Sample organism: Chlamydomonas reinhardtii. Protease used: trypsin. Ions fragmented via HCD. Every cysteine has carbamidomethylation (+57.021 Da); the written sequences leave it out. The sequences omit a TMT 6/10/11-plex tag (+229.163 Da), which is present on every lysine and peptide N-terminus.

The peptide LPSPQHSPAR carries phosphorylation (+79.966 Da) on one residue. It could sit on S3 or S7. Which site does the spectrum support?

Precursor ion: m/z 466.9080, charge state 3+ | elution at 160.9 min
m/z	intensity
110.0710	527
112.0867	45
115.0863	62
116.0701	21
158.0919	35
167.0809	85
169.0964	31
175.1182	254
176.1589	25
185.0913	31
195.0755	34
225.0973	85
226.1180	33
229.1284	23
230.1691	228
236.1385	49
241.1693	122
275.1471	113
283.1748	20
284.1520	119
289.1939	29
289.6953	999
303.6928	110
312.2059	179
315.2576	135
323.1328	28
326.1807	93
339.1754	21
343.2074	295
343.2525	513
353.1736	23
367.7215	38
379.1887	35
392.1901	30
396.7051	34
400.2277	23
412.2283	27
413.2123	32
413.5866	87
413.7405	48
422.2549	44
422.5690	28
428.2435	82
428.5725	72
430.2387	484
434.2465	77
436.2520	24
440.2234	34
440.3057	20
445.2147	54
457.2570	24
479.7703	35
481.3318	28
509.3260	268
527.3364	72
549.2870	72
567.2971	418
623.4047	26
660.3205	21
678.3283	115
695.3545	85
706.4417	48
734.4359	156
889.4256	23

Checked against y5++ at 284.1520, y4 at 430.2387 and y5 at 567.2971: S3 fits, no fit for S7. The peptide is LPS[Phospho]PQHSPAR, with the modification on S3.

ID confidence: confident
What each peak is: 110.0710 is Imm-H, 112.0867 is Imm-R-NH3, 158.0919 is y1-NH3, 167.0809 is SP-H2O internal, 169.0964 is PA internal, 175.1182 is y1, 185.0913 is SP internal, 225.0973 is HS internal, 226.1180 is PQ internal, 229.1284 is y2-NH3, 230.1691 is cleaved tag, 275.1471 is y5-H2O++, 284.1520 is y5++, 315.2576 is a1, 326.1807 is y3-NH3, 339.1754 is y6-H2O++, 343.2074 is y3, 343.2525 is b1, 396.7051 is y7++, 412.2283 is y4-H2O, 413.2123 is y4-NH3, 430.2387 is y4, 434.2465 is precursor-H3PO4+++, 436.2520 is b6-H3PO4++, 440.3057 is b2, 479.7703 is b7-H3PO4++, 509.3260 is b3-H3PO4, 549.2870 is y5-H2O, 567.2971 is y5, 678.3283 is y6-NH3, 695.3545 is y6, 734.4359 is b5-H3PO4